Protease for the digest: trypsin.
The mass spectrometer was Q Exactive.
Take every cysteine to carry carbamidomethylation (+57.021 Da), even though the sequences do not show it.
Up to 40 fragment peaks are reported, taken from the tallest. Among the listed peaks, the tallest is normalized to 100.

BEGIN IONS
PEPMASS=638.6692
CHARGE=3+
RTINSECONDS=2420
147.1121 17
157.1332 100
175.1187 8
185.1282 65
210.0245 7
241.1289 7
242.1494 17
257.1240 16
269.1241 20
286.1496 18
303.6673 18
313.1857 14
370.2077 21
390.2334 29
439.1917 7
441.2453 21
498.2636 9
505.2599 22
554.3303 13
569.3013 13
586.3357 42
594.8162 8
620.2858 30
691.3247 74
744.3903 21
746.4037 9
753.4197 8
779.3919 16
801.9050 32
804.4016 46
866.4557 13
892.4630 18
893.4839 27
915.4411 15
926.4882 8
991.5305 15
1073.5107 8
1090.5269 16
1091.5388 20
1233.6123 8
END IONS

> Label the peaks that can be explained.
y1 +K at 147.1121; y4 +GSV at 390.2334; y5 +D at 505.2599; y6 +D at 620.2858; y7 +A at 691.3247; y8 +I at 804.4016; y11 +GTQ at 1090.5269; b2 +AL at 185.1282; b4 +AG at 313.1857; b5 +G at 370.2077; b6 +A at 441.2453; b7 +L at 554.3303; b9 +QA at 753.4197; y9-NH3 at 915.4411; y11-NH3 at 1073.5107; a2 at 157.1332; int LQ at 242.1494; int AGGA at 257.1240; y11 isotope at 1091.5388

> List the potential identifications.
1. ALAGGALQAAGTQIADDGSVK 99%